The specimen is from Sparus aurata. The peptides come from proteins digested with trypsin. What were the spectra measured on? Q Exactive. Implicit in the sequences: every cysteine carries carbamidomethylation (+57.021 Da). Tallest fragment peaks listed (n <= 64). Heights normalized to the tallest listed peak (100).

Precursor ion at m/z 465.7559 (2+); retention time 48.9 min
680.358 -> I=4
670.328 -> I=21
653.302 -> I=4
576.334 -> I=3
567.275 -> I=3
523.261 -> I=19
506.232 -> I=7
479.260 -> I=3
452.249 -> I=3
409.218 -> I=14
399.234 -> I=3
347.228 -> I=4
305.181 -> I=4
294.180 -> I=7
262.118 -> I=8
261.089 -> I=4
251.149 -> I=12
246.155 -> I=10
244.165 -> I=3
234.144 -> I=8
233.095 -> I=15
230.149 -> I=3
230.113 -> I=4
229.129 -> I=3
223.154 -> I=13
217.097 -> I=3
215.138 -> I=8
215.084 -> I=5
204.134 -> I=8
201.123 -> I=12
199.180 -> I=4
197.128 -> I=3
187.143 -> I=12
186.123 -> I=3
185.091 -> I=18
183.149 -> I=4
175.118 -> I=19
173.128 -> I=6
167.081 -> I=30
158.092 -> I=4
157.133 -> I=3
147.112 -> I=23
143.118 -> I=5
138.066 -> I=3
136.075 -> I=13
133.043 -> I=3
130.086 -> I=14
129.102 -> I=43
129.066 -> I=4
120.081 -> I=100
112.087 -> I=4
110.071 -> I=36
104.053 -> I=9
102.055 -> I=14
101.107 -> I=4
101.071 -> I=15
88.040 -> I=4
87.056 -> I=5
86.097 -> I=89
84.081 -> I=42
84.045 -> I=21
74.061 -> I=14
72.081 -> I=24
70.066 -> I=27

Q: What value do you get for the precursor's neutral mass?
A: Neutral mass: 929.497 Da; formula: (m/z − 1.00728) × 2.

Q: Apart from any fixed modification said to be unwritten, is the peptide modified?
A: No, nothing to report.

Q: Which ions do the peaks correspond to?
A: 147.112 (y1), 204.134 (y2), 305.181 (y3), 452.249 (y4), 567.275 (y5), 680.358 (y6), 251.149 (b2), 479.260 (b4), 129.102 (y1-H2O), 130.086 (y1-NH3), 186.123 (y2-H2O), 223.154 (a2), 74.061 (immonium T), 84.081 (immonium K-NH3), 86.097 (immonium L/I), 88.040 (immonium D), 101.107 (immonium K), 110.071 (immonium H), 120.081 (immonium F)

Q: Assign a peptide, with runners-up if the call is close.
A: HLIDFTGK (99%)

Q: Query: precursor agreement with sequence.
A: The calculated value is m/z 465.7558, and the resulting error is +0.2 ppm.

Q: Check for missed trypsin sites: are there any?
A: No missed cleavages.